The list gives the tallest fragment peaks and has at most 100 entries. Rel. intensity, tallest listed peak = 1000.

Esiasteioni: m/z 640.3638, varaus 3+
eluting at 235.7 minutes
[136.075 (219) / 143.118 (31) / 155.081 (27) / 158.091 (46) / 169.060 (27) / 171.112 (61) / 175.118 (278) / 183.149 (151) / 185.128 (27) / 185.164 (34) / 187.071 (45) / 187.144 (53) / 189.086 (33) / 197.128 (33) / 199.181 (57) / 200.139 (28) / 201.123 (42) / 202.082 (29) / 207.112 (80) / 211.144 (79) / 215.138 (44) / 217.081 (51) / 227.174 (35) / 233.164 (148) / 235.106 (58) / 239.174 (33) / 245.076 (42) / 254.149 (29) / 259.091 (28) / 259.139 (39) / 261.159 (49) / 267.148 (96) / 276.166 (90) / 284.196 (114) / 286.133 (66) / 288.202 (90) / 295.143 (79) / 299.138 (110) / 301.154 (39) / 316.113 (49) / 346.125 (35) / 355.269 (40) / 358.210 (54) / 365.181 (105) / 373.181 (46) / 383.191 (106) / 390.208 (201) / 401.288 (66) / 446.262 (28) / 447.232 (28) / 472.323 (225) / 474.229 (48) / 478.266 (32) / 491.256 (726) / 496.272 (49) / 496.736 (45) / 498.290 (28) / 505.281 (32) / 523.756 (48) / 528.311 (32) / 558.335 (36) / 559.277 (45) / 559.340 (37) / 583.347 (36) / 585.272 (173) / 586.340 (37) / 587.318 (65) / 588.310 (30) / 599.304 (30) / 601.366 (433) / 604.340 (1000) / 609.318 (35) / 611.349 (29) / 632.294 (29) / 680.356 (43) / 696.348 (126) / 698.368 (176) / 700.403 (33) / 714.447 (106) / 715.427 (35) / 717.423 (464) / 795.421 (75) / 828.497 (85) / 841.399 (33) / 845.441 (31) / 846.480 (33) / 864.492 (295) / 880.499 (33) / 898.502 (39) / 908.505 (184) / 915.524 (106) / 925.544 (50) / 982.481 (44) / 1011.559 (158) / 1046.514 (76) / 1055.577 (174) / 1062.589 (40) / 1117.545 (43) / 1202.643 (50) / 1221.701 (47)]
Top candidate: none found

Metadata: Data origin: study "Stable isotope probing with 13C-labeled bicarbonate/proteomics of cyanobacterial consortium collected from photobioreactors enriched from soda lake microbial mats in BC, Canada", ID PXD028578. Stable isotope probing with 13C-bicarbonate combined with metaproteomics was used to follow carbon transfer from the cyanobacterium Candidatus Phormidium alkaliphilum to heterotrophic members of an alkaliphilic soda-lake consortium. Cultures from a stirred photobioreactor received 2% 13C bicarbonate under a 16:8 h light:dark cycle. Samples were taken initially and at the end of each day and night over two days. The sample: organism: cyanobacterial consortium (Candidatus Phormidium alkaliphilum with heterotrophic bacteria); material: cell pellet; treatment: 13C-bicarbonate (2% 13C); setting: stirred photobioreactor, 16:8 h light:dark. Protein digestion was performed with trypsin. Instrument = Q Exactive; fragmentation = HCD.